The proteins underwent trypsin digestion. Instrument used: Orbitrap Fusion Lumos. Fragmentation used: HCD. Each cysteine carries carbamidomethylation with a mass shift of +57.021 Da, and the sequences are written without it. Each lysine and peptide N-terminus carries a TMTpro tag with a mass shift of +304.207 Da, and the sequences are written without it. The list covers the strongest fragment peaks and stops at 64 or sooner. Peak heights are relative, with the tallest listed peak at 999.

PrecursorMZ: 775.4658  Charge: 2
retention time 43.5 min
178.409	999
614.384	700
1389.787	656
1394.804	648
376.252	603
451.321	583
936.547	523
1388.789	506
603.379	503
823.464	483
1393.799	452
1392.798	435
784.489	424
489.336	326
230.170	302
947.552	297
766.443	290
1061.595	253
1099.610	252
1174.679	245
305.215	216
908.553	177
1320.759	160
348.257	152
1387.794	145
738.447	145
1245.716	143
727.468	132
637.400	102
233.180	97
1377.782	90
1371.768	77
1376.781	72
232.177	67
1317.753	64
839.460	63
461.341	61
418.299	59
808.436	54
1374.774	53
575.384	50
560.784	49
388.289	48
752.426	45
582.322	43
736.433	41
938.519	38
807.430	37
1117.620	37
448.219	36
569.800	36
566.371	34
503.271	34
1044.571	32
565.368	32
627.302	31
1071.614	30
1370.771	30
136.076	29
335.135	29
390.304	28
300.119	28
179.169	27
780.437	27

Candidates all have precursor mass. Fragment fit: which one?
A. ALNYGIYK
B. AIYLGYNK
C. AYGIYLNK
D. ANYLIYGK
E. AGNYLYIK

Candidate A, ALNYGIYK. Matches (b and y ions) = 14 for A, 7 for B, 5 for C, 6 for D and 6 for E.

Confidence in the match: very high
Fragment annotation: 614.384 -> y2, 376.252 -> b1, 451.321 -> y1, 936.547 -> b6, 603.379 -> b3, 823.464 -> b5, 784.489 -> y4, 489.336 -> b2, 947.552 -> y5, 766.443 -> b4, 1061.595 -> y6, 1099.610 -> b7, 1174.679 -> y7, 305.215 -> tag ion, 908.553 -> a6, 348.257 -> a1, 738.447 -> a4, 727.468 -> y3, 461.341 -> a2, 575.384 -> a3, 448.219 -> int(LNYG), 1044.571 -> y6-NH3, 1071.614 -> a7, 136.076 -> immonium Y, 335.135 -> int(NYG)